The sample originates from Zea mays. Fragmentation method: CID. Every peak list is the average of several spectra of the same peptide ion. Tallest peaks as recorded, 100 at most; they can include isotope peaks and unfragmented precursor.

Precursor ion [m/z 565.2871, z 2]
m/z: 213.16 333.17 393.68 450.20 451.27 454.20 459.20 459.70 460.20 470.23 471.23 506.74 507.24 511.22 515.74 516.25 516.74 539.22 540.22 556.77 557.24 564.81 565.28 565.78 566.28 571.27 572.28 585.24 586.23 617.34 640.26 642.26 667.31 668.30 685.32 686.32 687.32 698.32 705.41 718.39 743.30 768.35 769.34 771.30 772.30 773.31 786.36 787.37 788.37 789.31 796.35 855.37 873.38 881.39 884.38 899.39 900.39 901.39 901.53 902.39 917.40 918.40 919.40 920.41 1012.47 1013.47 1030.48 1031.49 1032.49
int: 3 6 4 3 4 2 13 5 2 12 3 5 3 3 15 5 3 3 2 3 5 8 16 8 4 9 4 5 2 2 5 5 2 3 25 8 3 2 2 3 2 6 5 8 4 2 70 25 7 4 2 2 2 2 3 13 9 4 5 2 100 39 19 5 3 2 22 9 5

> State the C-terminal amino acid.
K = lysine.

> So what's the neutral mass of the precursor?
By the relation M = (m/z − 1.00728) × 2, M is 1128.560 Da.

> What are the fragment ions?
333.17 [y3], 470.23 [y4], 571.27 [y5], 685.32 [y6], 786.36 [y7], 393.68 [y7++], 917.40 [y8], 459.20 [y8++], 1030.48 [y9], 515.74 [y9++], 213.16 [b2], 667.31 [y6-H2O], 768.35 [y7-H2O], 899.39 [y8-H2O], 450.20 [y8-H2O++], 1012.47 [y9-H2O], 1013.47 [y9-NH3], 506.74 [y9-H2O++], 556.77 [precursor-NH3++], 565.28 [precursor++], 454.20 [internal-TNTH], 459.70 [y8++ iso1], 460.20 [y8++ iso2], 471.23 [y4 iso1], 507.24 [y9-H2O++ iso1], 516.25 [y9++ iso1], 516.74 [y9++ iso2], 565.78 [precursor++ iso1], 566.28 [precursor++ iso2], 572.28 [y5 iso1], 686.32 [y6 iso1], 687.32 [y6 iso2], 769.34 [y7-H2O iso1], 787.37 [y7 iso1], 788.37 [y7 iso2], 900.39 [y8-H2O iso1], 901.39 [y8-H2O iso2], 902.39 [y8-H2O iso3], 918.40 [y8 iso1], 919.40 [y8 iso2], 920.41 [y8 iso3], 1031.49 [y9 iso1], 1032.49 [y9 iso2]

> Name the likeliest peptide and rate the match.
  VLMTNTHGEK, 0.99

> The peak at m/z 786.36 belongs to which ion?
m/z 786.36 is y7: the last 7 residues (TNTHGEK), charge 1+.